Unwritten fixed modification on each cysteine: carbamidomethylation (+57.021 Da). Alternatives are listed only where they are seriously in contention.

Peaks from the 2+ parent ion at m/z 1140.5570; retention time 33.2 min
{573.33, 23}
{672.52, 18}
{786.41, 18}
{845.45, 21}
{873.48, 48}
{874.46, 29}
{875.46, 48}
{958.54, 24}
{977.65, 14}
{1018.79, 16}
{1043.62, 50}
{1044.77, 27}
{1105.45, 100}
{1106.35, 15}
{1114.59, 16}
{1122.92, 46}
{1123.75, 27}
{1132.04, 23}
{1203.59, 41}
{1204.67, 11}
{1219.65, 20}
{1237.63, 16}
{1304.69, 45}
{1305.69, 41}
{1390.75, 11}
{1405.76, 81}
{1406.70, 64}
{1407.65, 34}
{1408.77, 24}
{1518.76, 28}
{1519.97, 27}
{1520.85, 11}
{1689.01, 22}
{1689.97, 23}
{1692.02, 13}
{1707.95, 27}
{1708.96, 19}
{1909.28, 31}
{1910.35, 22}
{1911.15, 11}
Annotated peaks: y6 (573.33) | y7 (672.52) | y8 (786.41) | y9 (873.48) | y9 isotope (874.46) | b8 (875.46) | b9-H2O (958.54) | y20++ (1018.79) | y11 (1043.62) | y11 isotope (1044.77) | y12 (1203.59) | y12 isotope (1204.67) | b11-H2O (1219.65) | b11 (1237.63) | y13 (1304.69) | y13 isotope (1305.69) | y14 (1405.76) | y14 isotope (1406.70) | y15 (1518.76) | y17 (1689.01) | y17 isotope (1689.97) | b16 (1707.95) | b16 isotope (1708.96)
Leading candidate: MITDMGLLTTCGLSNVSNGAPK
Confidence: 99%
Mods: only the fixed ones | Chemical formula: C94H162N26O33S3 | Calculated mass: 2279.0960 Da | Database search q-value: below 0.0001 | Source protein: Carbon monoxide dehydrogenase (acsE, A0A0U3EME7) | Species: Eubacterium limosum | Residues whose order the peaks leave open: M1-I2, T3-M5, G6-L7, G12-L13, S17-K22

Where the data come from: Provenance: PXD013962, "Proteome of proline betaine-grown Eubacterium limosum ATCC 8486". The specimen is from Eubacterium limosum. The study asks which enzymes let the human gut acetogen Eubacterium limosum demethylate proline betaine to N-methyl proline. Cells grown on defined medium with proline betaine were profiled by proteomics, and the proteomes were compared with lactate-grown cells to find the proline betaine:tetrahydrofolate methyltransferase system. Conditions of this sample: strain: ATCC 8486; material: cells; medium: defined medium with 50 mM proline betaine; treatment: growth substrate proline betaine. Digestion of the proteins employed trypsin. Data were collected on Orbitrap Fusion. Fragments were measured at unit resolution, so match them within 0.5 m/z.